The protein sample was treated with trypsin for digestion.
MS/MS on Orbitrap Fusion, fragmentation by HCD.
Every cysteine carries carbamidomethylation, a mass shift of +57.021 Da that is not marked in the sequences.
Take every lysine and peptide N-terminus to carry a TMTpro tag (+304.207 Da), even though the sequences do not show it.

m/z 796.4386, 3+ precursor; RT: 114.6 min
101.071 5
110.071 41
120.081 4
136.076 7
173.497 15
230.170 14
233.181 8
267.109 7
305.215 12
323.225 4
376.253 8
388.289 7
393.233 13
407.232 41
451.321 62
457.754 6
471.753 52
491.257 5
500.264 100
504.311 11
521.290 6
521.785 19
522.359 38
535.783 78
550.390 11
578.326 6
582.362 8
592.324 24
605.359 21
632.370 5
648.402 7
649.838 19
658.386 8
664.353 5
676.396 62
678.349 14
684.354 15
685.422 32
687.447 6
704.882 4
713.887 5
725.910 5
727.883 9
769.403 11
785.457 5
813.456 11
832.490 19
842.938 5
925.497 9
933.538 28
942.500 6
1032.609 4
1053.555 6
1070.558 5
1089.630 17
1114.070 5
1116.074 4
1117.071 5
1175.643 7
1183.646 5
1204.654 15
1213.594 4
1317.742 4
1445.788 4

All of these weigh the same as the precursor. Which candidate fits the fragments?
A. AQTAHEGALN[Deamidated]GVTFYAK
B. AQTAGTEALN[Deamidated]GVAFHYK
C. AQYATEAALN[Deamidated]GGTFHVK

Chosen: A (AQTAHEGALN[Deamidated]GVTFYAK). Matches among the b and y ions: 26 for A, 6 for B and 6 for C.

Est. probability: 90%
Fragment matches:
500.264	b7^2
535.783	b8^2
451.321	y1
676.396	b4
471.753	b6^2
110.071	immonium H
407.232	b5^2
522.359	y2
685.422	y3
933.538	y5
592.324	b9^2
605.359	b3
649.838	b10^2
832.490	y4
1089.630	y7
1204.654	y8
678.349	b11^2
305.215	tag ion
813.456	b5
769.403	b13-H2O^2
504.311	b2
727.883	b12^2
658.386	b4-H2O
376.253	b1
648.402	a4
267.109	HE internal
136.076	immonium Y
942.500	b6
101.071	immonium Q
1070.558	b8
785.457	a5
1183.646	b9
491.257	b7-H2O^2
842.938	b14-H2O^2
120.081	immonium F
1032.609	y6
1317.742	y9
1445.788	y11